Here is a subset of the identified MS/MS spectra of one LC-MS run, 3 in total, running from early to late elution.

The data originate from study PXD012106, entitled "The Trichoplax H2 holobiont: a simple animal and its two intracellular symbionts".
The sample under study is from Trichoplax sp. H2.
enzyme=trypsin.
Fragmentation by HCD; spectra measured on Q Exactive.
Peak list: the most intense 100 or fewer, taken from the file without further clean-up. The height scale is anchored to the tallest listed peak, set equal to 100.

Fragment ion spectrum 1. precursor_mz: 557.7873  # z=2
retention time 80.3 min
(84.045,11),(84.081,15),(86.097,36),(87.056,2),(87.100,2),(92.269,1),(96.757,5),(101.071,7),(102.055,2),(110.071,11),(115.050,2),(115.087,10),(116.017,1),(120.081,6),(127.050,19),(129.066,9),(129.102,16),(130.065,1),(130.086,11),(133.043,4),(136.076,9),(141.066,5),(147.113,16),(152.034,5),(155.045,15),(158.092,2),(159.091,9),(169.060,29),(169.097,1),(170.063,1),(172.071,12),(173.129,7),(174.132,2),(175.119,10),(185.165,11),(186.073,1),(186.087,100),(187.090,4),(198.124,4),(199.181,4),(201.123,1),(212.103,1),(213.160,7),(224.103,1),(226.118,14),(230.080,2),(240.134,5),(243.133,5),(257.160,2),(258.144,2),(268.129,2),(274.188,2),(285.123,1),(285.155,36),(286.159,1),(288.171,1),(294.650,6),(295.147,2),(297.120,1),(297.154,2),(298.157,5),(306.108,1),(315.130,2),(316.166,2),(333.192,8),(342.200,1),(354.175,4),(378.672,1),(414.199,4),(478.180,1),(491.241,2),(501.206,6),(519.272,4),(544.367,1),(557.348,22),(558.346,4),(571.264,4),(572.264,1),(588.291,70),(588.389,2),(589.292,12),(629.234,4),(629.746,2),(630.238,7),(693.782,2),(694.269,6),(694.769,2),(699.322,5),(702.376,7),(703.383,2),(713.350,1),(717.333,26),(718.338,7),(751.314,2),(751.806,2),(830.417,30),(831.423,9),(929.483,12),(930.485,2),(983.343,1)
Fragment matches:
84.045: Imm-E-H2O
86.097: Imm-L/I
87.100: Imm-L/I 13C
101.071: Imm-Q
102.055: Imm-E
133.043: Imm-C(cam)
158.092: a2
169.060: b2-NH3
170.063: b2-NH3 13C
175.119: y1
185.165: internal VI-CO
186.087: b2
187.090: b2 13C
213.160: internal VI
243.133: internal IE
257.160: a3
268.129: b3-NH3
274.188: y2
285.155: b3
286.159: b3 13C
294.650: y5++
342.200: internal VIE
491.241: y4
571.264: y5-NH3
572.264: y5-NH3 13C
588.291: y5
589.292: y5 13C
699.322: y6-H2O
717.333: y6
718.338: y6 13C
830.417: y7
831.423: y7 13C
929.483: y8
930.485: y8 13C
Peptide matches:
1) GQVIEPGC[Carbamidomethyl]VR (confidence 99%)
Molecular formula: C46H79N15O15S | Calculated mass: 1113.5601 Da | Matched intensity: 58% | Bond coverage: 7 of 9

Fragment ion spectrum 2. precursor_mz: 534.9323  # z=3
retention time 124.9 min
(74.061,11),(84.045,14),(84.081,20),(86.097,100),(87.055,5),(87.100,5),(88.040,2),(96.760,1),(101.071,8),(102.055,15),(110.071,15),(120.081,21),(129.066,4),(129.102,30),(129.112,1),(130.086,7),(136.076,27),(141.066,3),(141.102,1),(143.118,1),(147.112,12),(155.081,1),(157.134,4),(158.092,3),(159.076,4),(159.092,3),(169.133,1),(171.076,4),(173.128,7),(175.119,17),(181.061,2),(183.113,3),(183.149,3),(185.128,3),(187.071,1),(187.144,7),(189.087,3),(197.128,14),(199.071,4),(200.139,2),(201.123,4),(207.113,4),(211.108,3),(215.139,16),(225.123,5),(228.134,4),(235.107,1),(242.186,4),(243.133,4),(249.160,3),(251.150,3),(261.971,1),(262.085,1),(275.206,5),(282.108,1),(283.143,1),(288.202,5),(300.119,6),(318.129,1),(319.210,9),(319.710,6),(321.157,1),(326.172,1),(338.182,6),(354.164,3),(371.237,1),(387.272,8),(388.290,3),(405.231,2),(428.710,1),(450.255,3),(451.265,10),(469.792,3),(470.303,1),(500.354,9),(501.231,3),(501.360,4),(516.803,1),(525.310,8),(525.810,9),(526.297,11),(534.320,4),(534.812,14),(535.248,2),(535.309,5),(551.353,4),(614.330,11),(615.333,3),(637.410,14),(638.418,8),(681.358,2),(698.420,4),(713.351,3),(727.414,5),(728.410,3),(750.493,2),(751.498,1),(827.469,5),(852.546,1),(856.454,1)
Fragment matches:
84.045: Imm-E-H2O
84.081: Imm-K-NH3
86.097: Imm-L/I
87.055: Imm-N
87.100: Imm-L/I 13C
88.040: Imm-D
102.055: Imm-E
129.112: Imm-R
136.076: Imm-Y
158.092: y1-NH3
175.119: y1
200.139: a2
211.108: b2-NH3
228.134: b2
321.157: y2-NH3
338.182: y2
451.265: y3
614.330: y4
615.333: y4 13C
727.414: y5
856.454: y6
Peptide matches:
1) LNM[Oxidation]EDKELYLYR (confidence 99%)
Molecular formula: C71H111N17O23S | Calculated mass: 1601.7759 Da | Matched intensity: 39% | Bond coverage: 7 of 11
Probably co-isolated: ELEFYLKK, charge 2, m/z 535.30; its peaks: y1 147.112, b2 243.133, y2 275.206, y3 388.290, y4 551.353, y5 698.420, y6 827.469

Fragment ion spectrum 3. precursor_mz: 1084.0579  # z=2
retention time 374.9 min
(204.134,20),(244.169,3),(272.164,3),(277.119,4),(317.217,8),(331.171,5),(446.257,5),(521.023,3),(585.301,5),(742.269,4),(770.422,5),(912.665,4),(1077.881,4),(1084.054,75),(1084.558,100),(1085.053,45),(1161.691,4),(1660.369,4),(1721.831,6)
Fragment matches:
204.134: y2
277.119: internal FE
317.217: y3
331.171: b3
446.257: y4
770.422: b8
1084.054: precursor++
1084.558: precursor++ 13C
1085.053: precursor++ 13C2
1721.831: b16
Peptide matches:
1) SSRPATAVLYGNDEIFEIGK (confidence 90%)
Molecular formula: C96H151N25O32 | Calculated mass: 2166.0957 Da | Matched intensity: 89% | Bond coverage: 5 of 19